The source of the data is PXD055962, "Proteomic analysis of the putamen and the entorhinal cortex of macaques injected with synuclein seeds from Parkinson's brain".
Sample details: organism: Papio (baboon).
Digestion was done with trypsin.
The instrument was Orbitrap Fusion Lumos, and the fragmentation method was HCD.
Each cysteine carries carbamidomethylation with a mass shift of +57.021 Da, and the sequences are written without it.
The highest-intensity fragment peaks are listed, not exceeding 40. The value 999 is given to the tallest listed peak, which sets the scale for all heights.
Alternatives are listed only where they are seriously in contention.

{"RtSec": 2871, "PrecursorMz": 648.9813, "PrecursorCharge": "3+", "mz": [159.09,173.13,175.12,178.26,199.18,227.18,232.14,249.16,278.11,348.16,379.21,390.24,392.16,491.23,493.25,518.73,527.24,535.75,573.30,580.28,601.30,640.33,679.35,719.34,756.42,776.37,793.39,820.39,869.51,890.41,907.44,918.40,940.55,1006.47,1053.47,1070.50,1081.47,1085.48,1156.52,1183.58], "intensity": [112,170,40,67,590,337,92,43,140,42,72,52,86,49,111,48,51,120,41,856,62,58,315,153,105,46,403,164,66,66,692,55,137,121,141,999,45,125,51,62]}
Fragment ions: y9 (1085.48); y10 +A (1156.52); a2 (173.13)
First choice: TVFEALQAPACHENMVK 60%
Another precursor seems to contribute: LLYNNVSNFGR, charge 2, m/z 648.84; its peaks: y1 (175.12); b2 (227.18); y2 (232.14); y3 (379.21); b3 (390.24); y4 (493.25); y5 (580.28); y6 (679.35); y7 (793.39); y8 (907.44); y9 (1070.50); y10 (1183.58)